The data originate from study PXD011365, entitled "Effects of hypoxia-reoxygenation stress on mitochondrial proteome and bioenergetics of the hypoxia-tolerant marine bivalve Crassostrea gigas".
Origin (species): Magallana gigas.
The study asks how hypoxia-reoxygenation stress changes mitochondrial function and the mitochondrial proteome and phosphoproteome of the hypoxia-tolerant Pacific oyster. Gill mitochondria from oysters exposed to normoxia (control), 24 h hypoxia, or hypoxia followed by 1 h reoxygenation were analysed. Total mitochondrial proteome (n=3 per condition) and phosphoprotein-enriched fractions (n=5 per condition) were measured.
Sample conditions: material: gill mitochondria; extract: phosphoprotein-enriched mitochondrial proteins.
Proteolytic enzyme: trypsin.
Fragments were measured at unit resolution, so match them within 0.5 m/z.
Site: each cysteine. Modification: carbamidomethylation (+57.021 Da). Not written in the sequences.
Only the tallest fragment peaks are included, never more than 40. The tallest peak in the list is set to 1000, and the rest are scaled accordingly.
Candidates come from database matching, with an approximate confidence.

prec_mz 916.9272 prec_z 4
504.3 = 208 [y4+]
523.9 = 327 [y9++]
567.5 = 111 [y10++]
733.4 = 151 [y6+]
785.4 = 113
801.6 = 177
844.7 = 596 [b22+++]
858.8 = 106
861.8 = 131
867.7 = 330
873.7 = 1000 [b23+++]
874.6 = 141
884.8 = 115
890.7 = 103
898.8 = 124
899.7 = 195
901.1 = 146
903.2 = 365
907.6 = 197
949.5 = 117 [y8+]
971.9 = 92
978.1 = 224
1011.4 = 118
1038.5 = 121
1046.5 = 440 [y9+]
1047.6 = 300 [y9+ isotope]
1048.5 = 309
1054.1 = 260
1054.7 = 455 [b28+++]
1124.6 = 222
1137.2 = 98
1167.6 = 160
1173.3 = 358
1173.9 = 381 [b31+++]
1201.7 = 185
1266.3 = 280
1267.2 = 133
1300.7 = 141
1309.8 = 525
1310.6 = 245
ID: TPELEGPPRQEN(deam)QHQEVSSEEESPSETQPLFK, 0.10; else TPELEGPPR(cit)QENQHQEVSSEEESPSETQPLFK, 0.05; else TPELEGPPRQENQHQEVSSEEESPSETQPLFK selected as M+1, 0.05; else TPELEGPPRQENQHQ(deam)EVSSEEESPSETQPLFK, 0.05; else other, 0.75